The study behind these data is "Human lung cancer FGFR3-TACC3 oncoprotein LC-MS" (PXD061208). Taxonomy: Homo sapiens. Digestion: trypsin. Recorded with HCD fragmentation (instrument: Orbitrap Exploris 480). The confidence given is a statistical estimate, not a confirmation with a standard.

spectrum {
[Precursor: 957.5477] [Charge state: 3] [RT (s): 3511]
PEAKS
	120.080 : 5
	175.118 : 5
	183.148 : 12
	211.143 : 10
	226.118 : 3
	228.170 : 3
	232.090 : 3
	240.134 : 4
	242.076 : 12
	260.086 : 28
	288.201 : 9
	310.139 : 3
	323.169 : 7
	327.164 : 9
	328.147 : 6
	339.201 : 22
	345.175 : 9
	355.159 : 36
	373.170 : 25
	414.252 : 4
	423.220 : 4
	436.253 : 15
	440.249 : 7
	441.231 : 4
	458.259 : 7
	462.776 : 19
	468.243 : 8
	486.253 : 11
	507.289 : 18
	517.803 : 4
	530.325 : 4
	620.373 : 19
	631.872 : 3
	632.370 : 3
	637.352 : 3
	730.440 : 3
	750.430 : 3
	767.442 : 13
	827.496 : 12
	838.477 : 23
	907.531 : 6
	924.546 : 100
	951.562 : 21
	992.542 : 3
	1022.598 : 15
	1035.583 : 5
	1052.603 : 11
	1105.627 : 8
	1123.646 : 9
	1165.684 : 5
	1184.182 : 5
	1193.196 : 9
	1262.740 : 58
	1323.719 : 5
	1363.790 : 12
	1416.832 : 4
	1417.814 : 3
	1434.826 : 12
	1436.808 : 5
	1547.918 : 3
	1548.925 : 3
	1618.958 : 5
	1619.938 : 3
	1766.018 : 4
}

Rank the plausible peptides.
DGSILPPQLALFAIATPLQPPSILEIR
Confidence in the match: confident

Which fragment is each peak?
imm F 120.08, y1 175.12, int(LP-CO) 183.15, int(LP) 211.14, int(PQ) 226.12, a3 232.09, b3-H2O 242.08, b3 260.09, y2 288.20, int(PPQ) 323.17, int(PQL) 339.20, a4 345.18, b4-H2O 355.16, b4 373.17, y7^2 414.25, int(LPPQ) 436.25, int(TPLQ) 440.25, a5 458.26, y8^2 462.78, b5-H2O 468.24, b5 486.25, int(PPQLA) 507.29, y9-H2O^2 517.80, y4 530.33, int(PPQLAL) 620.37, y11^2 631.87, y11^2+i 632.37, int(PPSILE) 637.35, y6 730.44, y7 827.50, y8-NH3 907.53, y8 924.55, b10 992.54, y9-NH3 1035.58, y9 1052.60, b11 1105.63, y10 1165.68, y22-H2O^2 1184.18, y22^2 1193.20, y11 1262.74, b13 1323.72, y12 1363.79, y13-H2O 1416.83, y13-NH3 1417.81, y13 1434.83, b14 1436.81, y14 1547.92, y14+i 1548.93, y15 1618.96, y16 1766.02

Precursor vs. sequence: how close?
That is an error of -3.6 ppm, since the calculated m/z is 957.5512.

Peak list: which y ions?
y1, y2, y4, y6, y7, y8, y9, y10, y11, y12, y13, y14, y15, y16 and y22.